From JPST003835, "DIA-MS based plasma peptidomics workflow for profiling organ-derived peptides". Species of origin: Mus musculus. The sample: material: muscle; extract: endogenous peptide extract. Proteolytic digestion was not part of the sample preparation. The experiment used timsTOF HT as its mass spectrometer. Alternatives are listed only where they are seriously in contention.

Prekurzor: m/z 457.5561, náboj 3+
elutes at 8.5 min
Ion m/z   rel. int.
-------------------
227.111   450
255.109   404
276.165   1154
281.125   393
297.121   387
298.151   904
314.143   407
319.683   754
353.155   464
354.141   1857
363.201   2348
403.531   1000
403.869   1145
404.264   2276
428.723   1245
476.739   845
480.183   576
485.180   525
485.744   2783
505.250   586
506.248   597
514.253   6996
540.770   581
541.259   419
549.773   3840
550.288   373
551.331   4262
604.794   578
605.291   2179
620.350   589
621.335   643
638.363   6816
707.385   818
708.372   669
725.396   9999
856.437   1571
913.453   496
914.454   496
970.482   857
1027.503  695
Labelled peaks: y2 at 276.165; y3 at 404.264; y4 at 551.331; y5 at 638.363; y5^2 at 319.683; y6 at 725.396; y6^2 at 363.201; y7 at 856.437; y7^2 at 428.723; y8 at 913.453; y9 at 970.482; y9^2 at 485.744; y10 at 1027.503; y10^2 at 514.253; y11^2 at 549.773; y5-18 at 620.350; y5-17 at 621.335; y6-18 at 707.385; y6-17 at 708.372; y9-18^2 at 476.739; y10-18^2 at 505.250; y11-18^2 at 540.770; y11-17^2 at 541.259; y12-18^2 at 604.794; y12-17^2 at 605.291; b3-18 at 255.109; y8 isotope at 914.454
Proposed peptides:
1. GSQAGGGMSSFKTR [0.99]
Calculated mass: 1369.6408 Da | Error: +4.1 ppm | Share of listed intensity explained: 86% | Cleavages seen: 10 of 13 | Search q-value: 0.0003 | Source protein: Seminal vesicle secretory protein 5 (Svs5, P30933) | Stretches of unproven order: G1-Q3, T13-R14